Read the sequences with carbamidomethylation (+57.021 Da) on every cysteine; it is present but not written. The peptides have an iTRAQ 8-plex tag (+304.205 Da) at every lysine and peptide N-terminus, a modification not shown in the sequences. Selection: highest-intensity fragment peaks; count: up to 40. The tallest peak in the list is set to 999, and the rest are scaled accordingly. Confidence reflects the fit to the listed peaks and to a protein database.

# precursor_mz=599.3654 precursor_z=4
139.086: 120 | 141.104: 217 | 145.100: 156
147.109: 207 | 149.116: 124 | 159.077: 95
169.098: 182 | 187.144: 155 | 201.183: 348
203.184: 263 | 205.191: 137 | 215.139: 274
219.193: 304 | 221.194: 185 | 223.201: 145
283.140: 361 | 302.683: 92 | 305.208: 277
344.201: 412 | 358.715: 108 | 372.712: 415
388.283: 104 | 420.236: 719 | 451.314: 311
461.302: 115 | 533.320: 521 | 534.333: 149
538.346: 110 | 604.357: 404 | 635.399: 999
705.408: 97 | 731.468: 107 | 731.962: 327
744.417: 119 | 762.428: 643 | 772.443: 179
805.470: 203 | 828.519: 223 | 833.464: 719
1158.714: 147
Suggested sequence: DLATGAVPANLKPSK, probability 99%
Modified residues: only the fixed ones; Intensity explained: 60%; Backbone bonds with an ion: 10 of 14; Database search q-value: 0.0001; Observed mass: 2393.432 Da; Stretches of unproven order: P8-K12
Labelled peaks:
139.086: 120 = unassigned | 141.104: 217 = unassigned | 145.100: 156 = unassigned
147.109: 207 = unassigned | 149.116: 124 = unassigned | 159.077: 95 = int TG
169.098: 182 = int PA | 187.144: 155 = unassigned | 201.183: 348 = unassigned
203.184: 263 = unassigned | 205.191: 137 = unassigned | 215.139: 274 = unassigned
219.193: 304 = unassigned | 221.194: 185 = unassigned | 223.201: 145 = unassigned
283.140: 361 = int PAN | 302.683: 92 = unassigned | 305.208: 277 = intact tag
344.201: 412 = unassigned | 358.715: 108 = unassigned | 372.712: 415 = unassigned
388.283: 104 = unassigned | 420.236: 719 = b1+ | 451.314: 311 = y1+
461.302: 115 = unassigned | 533.320: 521 = b2+ | 534.333: 149 = unassigned
538.346: 110 = y2+ | 604.357: 404 = b3+ | 635.399: 999 = y3+
705.408: 97 = b4+ | 731.468: 107 = int ANLK | 731.962: 327 = y8++
744.417: 119 = b5-H2O+ | 762.428: 643 = b5+ | 772.443: 179 = unassigned
805.470: 203 = a6+ | 828.519: 223 = int PANLK | 833.464: 719 = b6+
1158.714: 147 = unassigned

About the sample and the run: In terms of species, the sample is from Capra hircus. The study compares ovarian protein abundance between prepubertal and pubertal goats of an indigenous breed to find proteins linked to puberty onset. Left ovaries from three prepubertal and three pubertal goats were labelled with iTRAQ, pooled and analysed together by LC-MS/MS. Recorded for this sample: strain: Anhui white goat; material: ovary; itraq mix: prepubertal and pubertal ovaries. The protein sample was treated with trypsin for digestion. Mass spectrometer used: Q Exactive HF.